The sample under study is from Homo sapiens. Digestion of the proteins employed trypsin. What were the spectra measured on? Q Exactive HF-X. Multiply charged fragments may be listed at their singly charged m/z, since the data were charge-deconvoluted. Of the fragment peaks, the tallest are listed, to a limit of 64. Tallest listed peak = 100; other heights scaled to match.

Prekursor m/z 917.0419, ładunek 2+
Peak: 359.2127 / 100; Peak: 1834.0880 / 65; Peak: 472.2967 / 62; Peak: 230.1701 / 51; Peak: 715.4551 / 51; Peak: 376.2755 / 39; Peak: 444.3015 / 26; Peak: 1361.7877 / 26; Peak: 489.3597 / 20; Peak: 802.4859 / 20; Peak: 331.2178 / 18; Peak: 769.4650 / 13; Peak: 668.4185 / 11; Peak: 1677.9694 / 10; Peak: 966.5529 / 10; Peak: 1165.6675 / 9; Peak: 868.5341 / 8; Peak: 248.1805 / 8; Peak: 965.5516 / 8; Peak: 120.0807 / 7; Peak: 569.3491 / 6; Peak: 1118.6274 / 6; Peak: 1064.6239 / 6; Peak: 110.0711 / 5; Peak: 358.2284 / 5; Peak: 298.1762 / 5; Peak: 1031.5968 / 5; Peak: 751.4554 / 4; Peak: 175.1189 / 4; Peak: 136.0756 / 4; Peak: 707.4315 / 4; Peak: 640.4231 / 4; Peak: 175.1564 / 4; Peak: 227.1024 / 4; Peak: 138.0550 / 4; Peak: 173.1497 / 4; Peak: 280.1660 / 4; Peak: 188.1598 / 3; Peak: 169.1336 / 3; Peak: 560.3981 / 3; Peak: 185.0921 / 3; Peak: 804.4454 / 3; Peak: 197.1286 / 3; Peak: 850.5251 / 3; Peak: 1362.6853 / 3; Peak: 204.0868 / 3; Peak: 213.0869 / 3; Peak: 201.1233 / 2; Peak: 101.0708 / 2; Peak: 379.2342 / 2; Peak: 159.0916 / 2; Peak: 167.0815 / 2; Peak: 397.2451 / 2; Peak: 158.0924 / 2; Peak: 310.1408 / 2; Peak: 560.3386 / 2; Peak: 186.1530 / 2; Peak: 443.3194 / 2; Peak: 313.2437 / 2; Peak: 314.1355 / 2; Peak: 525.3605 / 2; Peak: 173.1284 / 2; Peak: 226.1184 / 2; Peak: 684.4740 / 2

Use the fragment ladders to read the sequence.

Precursor m/z 917.0419, charge 2+, neutral mass 1832.069 Da.

y fragments, read from the C-terminus, starting with one water and one proton (19.018):
y1 376.2755: +357.2577 = K(+229.16)
y2 489.3597: +113.0842 = L/I
y4 715.4551: +226.0954 = a gap (could be E + P, in either order)
y5 802.4859: +87.0308 = S
y6 965.5516: +163.0657 = Y
y7 1064.6239: +99.0723 = V
y8 1165.6675: +101.0436 = T
y10 1361.7877: +196.1202 = a gap (could be P + V, in either order)
MH+ - last y ion: 471.29 = a gap (could be E + L/I, after taking off the terminal +229.16, in either order)

b series | from N-terminus | start H+ (1.007):
b1 359.2127: +358.2054 = E with the terminal +229.16
b2 472.2967: +113.0840 = L/I
b3 569.3491: +97.0524 = P
b4 668.4185: +99.0694 = V
b5 769.4650: +101.0465 = T
b6 868.5341: +99.0691 = V
b7 1031.5968: +163.0627 = Y
b8 1118.6274: +87.0306 = S

The steps fix [+229.1629]-ELPVTVYS[226.0954]LK[+229.1629], where a mass stands for residues that they leave open. L is written for L/I.

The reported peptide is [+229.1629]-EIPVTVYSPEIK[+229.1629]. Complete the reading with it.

226.0954 Da is PE, whose residues add up to 226.095.
Its calculated mass is 1832.070 Da, and the precursor gives 1832.069.

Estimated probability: 99%
Fragment matches: 136.0756 imm Y; 167.0815 int SP-H2O; 169.1336 int PV-CO; 173.1284 int VT-CO; 185.0921 int SP; 197.1286 int PV; 201.1233 int VT; 227.1024 int PE; 230.1701 whole tag; 280.1660 int PVT-H2O; 298.1762 int PVT; 314.1355 int SPE; 331.2178 a(1); 359.2127 b(1); 376.2755 y(1); 397.2451 int PVTV; 444.3015 a(2); 472.2967 b(2); 489.3597 y(2); 569.3491 b(3); 640.4231 a(4); 668.4185 b(4); 715.4551 y(4); 751.4554 b(5)-H2O; 769.4650 b(5); 802.4859 y(5); 850.5251 b(6)-H2O; 868.5341 b(6); 965.5516 y(6); 966.5529 y(6) iso1; 1031.5968 b(7); 1064.6239 y(7); 1118.6274 b(8); 1165.6675 y(8); 1361.7877 y(10)